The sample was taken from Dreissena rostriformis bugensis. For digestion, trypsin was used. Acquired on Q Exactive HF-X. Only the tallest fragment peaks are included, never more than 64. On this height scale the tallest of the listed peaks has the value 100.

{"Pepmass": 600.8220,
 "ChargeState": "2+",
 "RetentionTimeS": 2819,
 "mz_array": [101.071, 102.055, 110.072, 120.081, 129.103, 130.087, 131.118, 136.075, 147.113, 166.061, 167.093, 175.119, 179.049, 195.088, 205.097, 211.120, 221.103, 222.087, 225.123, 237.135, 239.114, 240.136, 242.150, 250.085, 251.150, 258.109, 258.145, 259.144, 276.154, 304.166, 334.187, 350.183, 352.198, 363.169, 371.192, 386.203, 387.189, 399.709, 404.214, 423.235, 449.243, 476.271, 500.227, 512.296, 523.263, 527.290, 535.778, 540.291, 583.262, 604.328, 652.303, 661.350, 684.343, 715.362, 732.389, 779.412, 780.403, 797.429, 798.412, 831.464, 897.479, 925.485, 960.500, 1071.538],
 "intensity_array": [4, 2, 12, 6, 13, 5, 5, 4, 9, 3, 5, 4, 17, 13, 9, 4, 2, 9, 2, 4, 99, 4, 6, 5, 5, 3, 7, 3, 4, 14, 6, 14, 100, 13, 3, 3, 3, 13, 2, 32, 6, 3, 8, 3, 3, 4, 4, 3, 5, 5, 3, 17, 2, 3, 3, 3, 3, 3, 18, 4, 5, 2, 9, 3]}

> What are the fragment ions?
101.07 immonium Q | 102.06 immonium E | 110.07 immonium H | 120.08 immonium F | 129.10 y1-H2O | 130.09 y1-NH3 | 147.11 y1 | 205.10 b2 | 258.15 y2-H2O | 276.15 y2 | 304.17 b3 | 386.20 y3-H2O | 387.19 y3-NH3 | 399.71 y7²⁺ | 404.21 y3 | 449.24 y8²⁺ | 512.30 a5 | 527.29 y10²⁺ | 540.29 b5 | 604.33 y5 | 661.35 y6 | 684.34 b7 | 779.41 b8-H2O | 780.40 y7-H2O | 797.43 b8 | 798.41 y7 | 897.48 y8 | 925.49 b9

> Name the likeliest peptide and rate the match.
FGVVHGSIQEK
Conf.: confident, 99%
Other possibilities: none
Probable second peptide in the scan: IQEVQQSIEK, charge 2, m/z 601.32; its peaks: 242.15 b2 | 371.19 b3 | 476.27 y4 | 732.39 y6 | 960.50 y8